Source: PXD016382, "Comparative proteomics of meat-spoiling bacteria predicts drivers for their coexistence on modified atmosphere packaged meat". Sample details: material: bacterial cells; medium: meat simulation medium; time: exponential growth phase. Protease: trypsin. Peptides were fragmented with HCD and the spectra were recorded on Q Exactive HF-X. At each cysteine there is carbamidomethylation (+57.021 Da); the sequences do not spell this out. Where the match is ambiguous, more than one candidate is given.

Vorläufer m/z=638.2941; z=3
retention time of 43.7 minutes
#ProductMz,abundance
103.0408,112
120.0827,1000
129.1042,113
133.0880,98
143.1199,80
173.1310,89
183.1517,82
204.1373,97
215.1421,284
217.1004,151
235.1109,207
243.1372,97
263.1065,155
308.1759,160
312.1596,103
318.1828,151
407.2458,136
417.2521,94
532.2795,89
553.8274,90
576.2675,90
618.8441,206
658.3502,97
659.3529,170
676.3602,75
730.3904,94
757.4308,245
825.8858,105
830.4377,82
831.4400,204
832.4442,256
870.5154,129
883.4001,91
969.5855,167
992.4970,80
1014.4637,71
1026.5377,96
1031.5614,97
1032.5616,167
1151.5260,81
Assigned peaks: 204.1373 -> y2, 318.1828 -> y3, 417.2521 -> y4, 532.2795 -> y5, 1014.4637 -> y9, 1151.5260 -> y10, 576.2675 -> y10²⁺, 825.8858 -> y15²⁺, 883.4001 -> y16²⁺, 263.1065 -> b2, 129.1042 -> y1-H2O, 235.1109 -> a2, 120.0827 -> imm F
Top hit: FDGDVEVHDGYFN[+0.9840]VNGK
Confidence: confident
PTMs: deamidation on N13
Calculated mass: 1911.8275 Da
Precursor error: +17.2 ppm
Source protein: Glyceraldehyde-3-phosphate dehydrogenase (gap, A0A2R7ZY66)
Location: 54-70
Organism: Carnobacterium divergens
Order not shown by the fragments: G3-V7, D9-F12, G16-K17